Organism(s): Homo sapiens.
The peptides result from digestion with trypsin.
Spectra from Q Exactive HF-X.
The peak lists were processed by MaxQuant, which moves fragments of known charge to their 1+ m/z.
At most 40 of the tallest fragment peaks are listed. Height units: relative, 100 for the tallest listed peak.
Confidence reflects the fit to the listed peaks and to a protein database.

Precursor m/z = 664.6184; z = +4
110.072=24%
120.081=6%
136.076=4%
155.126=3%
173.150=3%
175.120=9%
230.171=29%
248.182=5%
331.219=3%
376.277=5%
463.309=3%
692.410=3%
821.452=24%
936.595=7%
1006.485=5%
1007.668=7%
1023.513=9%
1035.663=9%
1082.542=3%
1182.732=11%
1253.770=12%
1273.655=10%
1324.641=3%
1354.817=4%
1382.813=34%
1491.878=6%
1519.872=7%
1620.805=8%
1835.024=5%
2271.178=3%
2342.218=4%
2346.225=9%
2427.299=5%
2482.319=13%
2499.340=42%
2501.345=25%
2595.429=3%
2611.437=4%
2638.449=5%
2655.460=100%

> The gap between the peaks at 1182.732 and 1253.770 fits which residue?
With a residue mass of 71.037, alanine (A) matches the gap of 71.038.

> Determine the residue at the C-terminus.
R (arginine).

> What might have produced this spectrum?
{"(+229.16)-TFK(+229.16)TVFAEHISDEC(+57.02)K(+229.16)R": 0.99}

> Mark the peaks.
110.072,immonium H
120.081,immonium F
175.120,y1
230.171,tag ion
331.219,b1
692.410,y3
821.452,y4
936.595,b4
1006.485,y6-NH3
1007.668,a5
1023.513,y6
1035.663,b5
1182.732,b6
1253.770,b7
1273.655,y8
1354.817,a8
1382.813,b8
1491.878,a9
1519.872,b9
1620.805,y11
1835.024,b12
2655.460,precursor